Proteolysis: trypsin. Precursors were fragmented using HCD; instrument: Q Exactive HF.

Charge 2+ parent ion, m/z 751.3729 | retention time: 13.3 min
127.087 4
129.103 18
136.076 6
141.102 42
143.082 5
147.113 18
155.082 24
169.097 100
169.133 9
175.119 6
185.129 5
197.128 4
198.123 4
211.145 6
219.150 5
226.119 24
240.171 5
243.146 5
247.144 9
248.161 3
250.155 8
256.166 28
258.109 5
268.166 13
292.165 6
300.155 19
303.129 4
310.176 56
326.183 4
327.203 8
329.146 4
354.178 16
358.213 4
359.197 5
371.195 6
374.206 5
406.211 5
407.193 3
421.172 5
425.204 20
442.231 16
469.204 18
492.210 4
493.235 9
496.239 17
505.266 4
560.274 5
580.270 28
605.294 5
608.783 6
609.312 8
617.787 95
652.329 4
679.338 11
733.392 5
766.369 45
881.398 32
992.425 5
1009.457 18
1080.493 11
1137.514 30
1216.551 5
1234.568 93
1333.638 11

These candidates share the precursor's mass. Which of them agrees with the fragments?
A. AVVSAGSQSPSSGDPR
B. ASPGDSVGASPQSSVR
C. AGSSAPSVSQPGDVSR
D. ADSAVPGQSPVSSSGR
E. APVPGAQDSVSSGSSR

E: APVPGAQDSVSSGSSR. b and y ions matched to peaks: 1 for A, 1 for B, 2 for C, 3 for D and 14 for E.

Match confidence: 99%
Interpreted peaks: 127.087 (internal-PG-CO), 141.102 (a(2)), 155.082 (internal-PG), 169.097 (b(2)), 169.133 (internal-PV-CO), 175.119 (y(1)), 197.128 (internal-PV), 226.119 (internal-PGA), 240.171 (a(3)), 250.155 (b(3)-H2O), 268.166 (b(3)), 354.178 (internal-PGAQ), 469.204 (internal-PGAQD), 493.235 (y(5)), 580.270 (y(6)), 608.783 (y(13)-H2O(2+)), 617.787 (y(13)(2+)), 679.338 (y(7)), 766.369 (y(8)), 881.398 (y(9)), 992.425 (y(10)-NH3), 1009.457 (y(10)), 1080.493 (y(11)), 1137.514 (y(12)), 1216.551 (y(13)-H2O), 1234.568 (y(13)), 1333.638 (y(14))